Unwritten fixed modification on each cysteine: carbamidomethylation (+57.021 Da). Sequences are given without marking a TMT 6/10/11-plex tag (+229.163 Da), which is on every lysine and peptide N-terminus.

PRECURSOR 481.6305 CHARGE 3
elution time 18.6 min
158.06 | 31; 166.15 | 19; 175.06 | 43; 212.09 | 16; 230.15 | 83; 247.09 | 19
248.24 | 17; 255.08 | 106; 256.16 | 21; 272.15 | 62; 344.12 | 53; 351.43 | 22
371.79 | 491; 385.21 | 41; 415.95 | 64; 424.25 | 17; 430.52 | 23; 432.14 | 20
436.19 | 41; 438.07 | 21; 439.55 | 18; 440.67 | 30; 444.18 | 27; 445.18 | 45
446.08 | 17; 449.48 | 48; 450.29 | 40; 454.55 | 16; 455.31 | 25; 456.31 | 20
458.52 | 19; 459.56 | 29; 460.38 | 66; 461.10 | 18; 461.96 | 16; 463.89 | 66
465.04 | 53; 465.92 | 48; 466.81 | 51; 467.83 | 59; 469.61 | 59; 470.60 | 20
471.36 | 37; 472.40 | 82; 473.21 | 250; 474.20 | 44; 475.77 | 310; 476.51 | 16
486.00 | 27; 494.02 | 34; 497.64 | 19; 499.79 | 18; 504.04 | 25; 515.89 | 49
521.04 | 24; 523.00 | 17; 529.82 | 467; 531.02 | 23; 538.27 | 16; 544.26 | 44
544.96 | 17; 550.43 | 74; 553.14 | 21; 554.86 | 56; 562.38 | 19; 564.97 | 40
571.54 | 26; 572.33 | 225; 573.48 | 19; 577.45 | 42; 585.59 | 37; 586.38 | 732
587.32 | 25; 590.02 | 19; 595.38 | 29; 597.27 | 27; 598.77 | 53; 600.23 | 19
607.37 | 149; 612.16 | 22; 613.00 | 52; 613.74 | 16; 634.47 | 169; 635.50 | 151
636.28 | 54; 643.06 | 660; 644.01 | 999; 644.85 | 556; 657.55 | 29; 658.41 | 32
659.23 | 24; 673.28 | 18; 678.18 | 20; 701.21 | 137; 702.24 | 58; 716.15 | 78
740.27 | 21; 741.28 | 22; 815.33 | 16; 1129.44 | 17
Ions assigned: 175.06 y1 +R | 272.15 y2 +P | 385.21 y3 +L | 371.79 y4^2+ +K | 486.00 y6^2+ +VE | 550.43 y7^2+ +E | 344.12 b1 +N | 473.21 b2 +E | 572.33 b3 +V | 701.21 b4 +E | 529.82 b5^2+ +K | 586.38 b6^2+ +L | 255.08 y2-NH3 | 544.26 a3 | 475.77 prec-H2O^3+ | 474.20 b2 M+1 | 573.48 b3 M+1 | 702.24 b4 M+1
Top hit: NEVEKLPR (very strong)
Modified residues: only the fixed ones
Monoisotopic mass: 1441.8659 Da
Precursor error: +2.6 ppm
Matched intensity: 38%
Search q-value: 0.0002
Order taken from the database: none

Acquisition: Species of origin: Homo sapiens. Urea lysis, in-solution tryptic digestion, SepPAK cleanup, TMT10plex labelling, trimodal mixed-mode fractionation into 32 fractions; DDA multi-notch MS3 on Orbitrap Fusion Lumos, 1 h gradient per fraction. Digestion enzyme: trypsin. Spectra were recorded on Orbitrap Fusion Lumos using CID fragmentation. Fragments were measured at unit resolution, so match them within 0.5 m/z.